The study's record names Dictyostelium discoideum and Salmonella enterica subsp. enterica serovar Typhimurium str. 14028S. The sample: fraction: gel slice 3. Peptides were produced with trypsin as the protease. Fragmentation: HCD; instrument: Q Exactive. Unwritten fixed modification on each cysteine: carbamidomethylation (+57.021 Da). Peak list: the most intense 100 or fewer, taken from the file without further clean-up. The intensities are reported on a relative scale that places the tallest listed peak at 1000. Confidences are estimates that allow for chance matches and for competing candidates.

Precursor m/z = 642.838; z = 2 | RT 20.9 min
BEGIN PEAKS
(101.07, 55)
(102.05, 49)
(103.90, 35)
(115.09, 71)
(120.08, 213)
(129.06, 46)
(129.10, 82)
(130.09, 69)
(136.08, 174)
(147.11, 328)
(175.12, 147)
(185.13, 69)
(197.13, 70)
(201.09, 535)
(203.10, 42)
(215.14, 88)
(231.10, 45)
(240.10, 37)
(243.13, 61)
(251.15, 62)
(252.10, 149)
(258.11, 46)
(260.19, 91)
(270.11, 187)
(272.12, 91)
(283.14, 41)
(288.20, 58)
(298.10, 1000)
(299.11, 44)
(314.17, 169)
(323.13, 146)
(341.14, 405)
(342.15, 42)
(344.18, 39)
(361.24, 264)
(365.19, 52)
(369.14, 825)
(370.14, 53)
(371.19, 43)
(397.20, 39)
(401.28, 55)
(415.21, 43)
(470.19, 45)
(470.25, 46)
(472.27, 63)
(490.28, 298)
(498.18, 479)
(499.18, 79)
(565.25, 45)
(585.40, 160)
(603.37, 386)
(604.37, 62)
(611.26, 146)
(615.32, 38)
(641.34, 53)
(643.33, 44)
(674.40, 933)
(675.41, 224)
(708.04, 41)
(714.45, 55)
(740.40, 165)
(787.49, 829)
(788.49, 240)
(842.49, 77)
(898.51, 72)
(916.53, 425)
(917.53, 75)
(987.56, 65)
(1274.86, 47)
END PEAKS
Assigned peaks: [(101.07, "immonium Q"), (102.05, "immonium E"), (129.10, "y(1)-H2O"), (130.09, "y(1)-NH3"), (147.11, "y(1)"), (185.13, "int LA"), (197.13, "int TL-H2O"), (201.09, "int AE"), (203.10, "int ET-CO"), (215.14, "int TL"), (231.10, "int ET"), (243.13, "int EL"), (258.11, "int DAA"), (260.19, "y(2)"), (270.11, "a(3)"), (272.12, "int AAE"), (298.10, "b(3)"), (299.11, "b(3) isotope"), (314.17, "int AEL"), (341.14, "a(4)"), (342.15, "a(4) isotope"), (344.18, "int LET"), (361.24, "y(3)"), (369.14, "b(4)"), (415.21, "int ALET"), (470.19, "a(5)"), (472.27, "y(4)-H2O"), (490.28, "y(4)"), (498.18, "b(5)"), (499.18, "b(5) isotope"), (603.37, "y(5)"), (604.37, "y(5) isotope"), (611.26, "b(6)"), (674.40, "y(6)"), (675.41, "y(6) isotope"), (787.49, "y(7)"), (788.49, "y(7) isotope"), (916.53, "y(8)"), (917.53, "y(8) isotope")]
Peptide matches:
1) (-17.03)-QDAAELALETLK, 0.99
Modifications: cyclisation to pyroglutamate on the N-terminus
Elemental formula: C56H93N13O21
Calculated mass: 1283.6609 Da
Intensity explained: 79%
Bond coverage: 9 of 11
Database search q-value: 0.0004